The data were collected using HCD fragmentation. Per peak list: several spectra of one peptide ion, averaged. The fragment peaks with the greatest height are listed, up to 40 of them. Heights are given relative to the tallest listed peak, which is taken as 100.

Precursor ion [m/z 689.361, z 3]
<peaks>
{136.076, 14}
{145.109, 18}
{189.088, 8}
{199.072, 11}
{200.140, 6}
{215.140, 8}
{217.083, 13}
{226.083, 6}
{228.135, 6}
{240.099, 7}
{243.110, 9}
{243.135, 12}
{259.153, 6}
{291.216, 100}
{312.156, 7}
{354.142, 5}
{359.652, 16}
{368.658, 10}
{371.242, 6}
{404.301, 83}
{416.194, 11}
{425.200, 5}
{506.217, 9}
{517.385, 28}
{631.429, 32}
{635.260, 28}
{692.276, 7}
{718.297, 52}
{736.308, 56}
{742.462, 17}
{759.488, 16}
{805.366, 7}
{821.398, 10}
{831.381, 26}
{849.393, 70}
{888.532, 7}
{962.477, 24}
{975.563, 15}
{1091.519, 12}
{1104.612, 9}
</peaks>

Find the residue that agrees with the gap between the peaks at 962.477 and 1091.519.
The observed gap, 129.042, agrees with the residue mass of glutamate (E), 129.043.

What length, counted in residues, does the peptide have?
Residues: 15.

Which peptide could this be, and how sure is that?
[iTRAQ4plex]-NSC[Carbamidomethyl]ETLLESEQNLLK[iTRAQ4plex]
Chance of being right: 99%

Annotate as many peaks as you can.
291.216 [y1], 404.301 [y2], 517.385 [y3], 631.429 [y4], 759.488 [y5], 888.532 [y6], 975.563 [y7], 1104.612 [y8], 259.153 [b1], 506.217 [b3], 635.260 [b4], 736.308 [b5], 849.393 [b6], 962.477 [b7], 1091.519 [b8], 742.462 [y5-NH3], 718.297 [b5-H2O], 831.381 [b6-H2O], 821.398 [a6], 189.088 [int. ES-CO], 199.072 [int. ES-H2O], 200.140 [int. NL-CO], 215.140 [int. TL], 217.083 [int. ES], 228.135 [int. NL], 243.110 [int. QN], 243.135 [int. LE], 145.109 [cleaved tag]